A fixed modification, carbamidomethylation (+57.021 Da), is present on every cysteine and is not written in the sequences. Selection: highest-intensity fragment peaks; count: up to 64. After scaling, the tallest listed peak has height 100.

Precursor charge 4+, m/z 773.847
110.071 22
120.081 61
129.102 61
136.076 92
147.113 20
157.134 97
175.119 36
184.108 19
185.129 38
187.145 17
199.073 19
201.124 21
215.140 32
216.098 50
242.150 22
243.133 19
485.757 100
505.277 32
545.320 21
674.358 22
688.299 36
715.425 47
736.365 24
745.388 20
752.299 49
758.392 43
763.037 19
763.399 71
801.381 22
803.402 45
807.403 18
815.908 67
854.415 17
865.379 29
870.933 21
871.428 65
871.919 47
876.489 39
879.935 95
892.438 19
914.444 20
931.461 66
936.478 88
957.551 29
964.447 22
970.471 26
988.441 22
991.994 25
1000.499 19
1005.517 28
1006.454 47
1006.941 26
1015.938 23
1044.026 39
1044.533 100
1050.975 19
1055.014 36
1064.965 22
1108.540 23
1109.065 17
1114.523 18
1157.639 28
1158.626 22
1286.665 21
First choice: ALYDAELSQMQTHISDTSVVLSM(+15.99)DNNR plus a potassium ion in place of a proton (+37.956 Da), site not determined 0.40
Fragment assignments: y1 = 175.119, y6 = 752.299, y7 = 865.379, y8 = 964.447, b2 = 185.129, b14(2+) = 801.381, b19(2+) = 1064.965, y6-CH4SO = 688.299, a2 = 157.134, imm H = 110.071, imm Y = 136.076

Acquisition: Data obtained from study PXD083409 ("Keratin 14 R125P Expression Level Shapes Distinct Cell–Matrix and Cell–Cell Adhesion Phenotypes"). The sample was obtained from Homo sapiens. The sample: material: integrin adhesion complexes from keratinocytes; time: 72 h culture; extract: DTBP-crosslinked integrin adhesion complex isolation, in-gel trypsin digestion. Cleaved with trypsin. Run on Q Exactive HF.